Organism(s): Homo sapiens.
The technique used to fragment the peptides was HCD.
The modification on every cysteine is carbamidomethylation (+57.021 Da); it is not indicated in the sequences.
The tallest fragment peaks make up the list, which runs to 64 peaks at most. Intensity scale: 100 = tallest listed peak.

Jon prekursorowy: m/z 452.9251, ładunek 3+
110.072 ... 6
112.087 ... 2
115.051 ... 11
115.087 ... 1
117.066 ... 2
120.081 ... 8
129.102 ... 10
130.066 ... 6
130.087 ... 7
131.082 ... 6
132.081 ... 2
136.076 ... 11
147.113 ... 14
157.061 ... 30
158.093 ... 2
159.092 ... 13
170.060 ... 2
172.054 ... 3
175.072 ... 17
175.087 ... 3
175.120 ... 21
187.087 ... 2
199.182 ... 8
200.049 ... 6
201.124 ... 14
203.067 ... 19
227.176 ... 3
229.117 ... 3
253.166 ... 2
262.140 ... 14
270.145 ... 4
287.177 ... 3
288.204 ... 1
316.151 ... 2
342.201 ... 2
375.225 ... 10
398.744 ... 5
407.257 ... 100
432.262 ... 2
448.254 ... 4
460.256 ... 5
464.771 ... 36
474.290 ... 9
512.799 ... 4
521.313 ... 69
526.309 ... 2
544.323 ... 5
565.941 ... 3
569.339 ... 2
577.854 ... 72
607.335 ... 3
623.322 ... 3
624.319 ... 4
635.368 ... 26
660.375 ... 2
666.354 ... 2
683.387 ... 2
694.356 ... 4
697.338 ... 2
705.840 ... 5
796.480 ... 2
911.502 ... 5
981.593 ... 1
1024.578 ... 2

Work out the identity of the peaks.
{"112.087": "immonium R-NH3", "158.093": "y1-NH3", "175.072": "a2", "175.120": "y1", "199.182": "int. IL-CO", "201.124": "int. DI-CO", "203.067": "b2", "227.176": "int. IL", "229.117": "int. DI", "288.204": "y2", "316.151": "b3", "342.201": "y5-NH3++", "398.744": "y6-NH3++", "407.257": "y6++", "464.771": "y7++", "512.799": "y8-NH3++", "521.313": "y8++", "526.309": "y4-H2O", "544.323": "y4", "569.339": "y9-NH3++", "577.854": "y9++", "635.368": "y10++", "796.480": "y6-NH3", "911.502": "y7-NH3"}

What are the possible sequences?
SDILDLRQQLR - 0.99

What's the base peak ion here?
The peak at m/z 407.257 is y6++: the last 6 residues (LRQQLR), charge 2+.

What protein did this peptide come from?
Collectin-12 (COLEC12, Q5KU26), residues 113 to 123.